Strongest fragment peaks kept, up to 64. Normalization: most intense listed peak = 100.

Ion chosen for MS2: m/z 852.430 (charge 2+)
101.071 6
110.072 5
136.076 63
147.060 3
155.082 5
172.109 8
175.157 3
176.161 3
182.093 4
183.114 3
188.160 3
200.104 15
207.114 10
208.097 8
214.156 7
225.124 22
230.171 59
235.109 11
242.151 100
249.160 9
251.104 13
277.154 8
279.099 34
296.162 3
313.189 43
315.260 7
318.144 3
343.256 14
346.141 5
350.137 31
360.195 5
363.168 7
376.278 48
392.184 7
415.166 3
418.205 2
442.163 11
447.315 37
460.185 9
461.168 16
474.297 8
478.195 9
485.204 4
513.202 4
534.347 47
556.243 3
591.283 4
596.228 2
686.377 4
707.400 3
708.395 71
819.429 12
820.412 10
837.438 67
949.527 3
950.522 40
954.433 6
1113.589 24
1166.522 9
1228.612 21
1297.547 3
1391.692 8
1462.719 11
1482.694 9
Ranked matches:
#1 IQAYDYLEC(pam)SAK(tmt) (99%)
Modified residues: propionamide on C9 and a TMT 6/10/11-plex tag on K12
Molecular formula: C73[13C]4H119N16[15N]O24S
Matched intensity: 84%
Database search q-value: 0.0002
Taxon: Mus musculus
Fragment matches: imm(Q) = 101.07, imm(Y) = 136.08, int. QA-CO = 172.11, int. QA = 200.10, int. AY-CO = 207.11, a2 = 214.16, b2-NH3 = 225.12, intact tag = 230.17, int. AY = 235.11, b2 = 242.15, int. YL-CO = 249.16, int. YD-CO = 251.10, int. YL = 277.15, int. YD = 279.10, b3-NH3 = 296.16, b3 = 313.19, int. AYD = 350.14, int. QAY = 363.17, y1 = 376.28, int. DYL = 392.18, int. YDY = 442.16, y2 = 447.32, int. QAYD = 478.20, int. AYDY = 513.20, y3 = 534.35, b5 = 591.28, y4 = 708.40, y5-H2O = 819.43, y5-NH3 = 820.41, y5 = 837.44, y6 = 950.52, y7 = 1113.59, y8 = 1228.61, y10 = 1462.72

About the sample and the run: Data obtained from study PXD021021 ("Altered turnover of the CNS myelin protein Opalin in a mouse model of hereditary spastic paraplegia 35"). The origin of the sample is Mus musculus. The study asks how loss of fatty acid 2-hydroxylase (FA2H), the cause of spastic paraplegia 35, changes the protein make-up of central nervous system myelin. Brain myelin from wild-type and FA2H knockout mice aged 6, 13 and 17 months was compared by TMT-labelled quantitative proteomics. Experimental condition: material: brain myelin; mixed conditions: wild type and FA2H knockout at 6, 13 and 17 months. Digest: trypsin. Mass spectrometer used: LTQ Orbitrap Velos. Charge deconvolution was applied to those fragments whose charge was readable.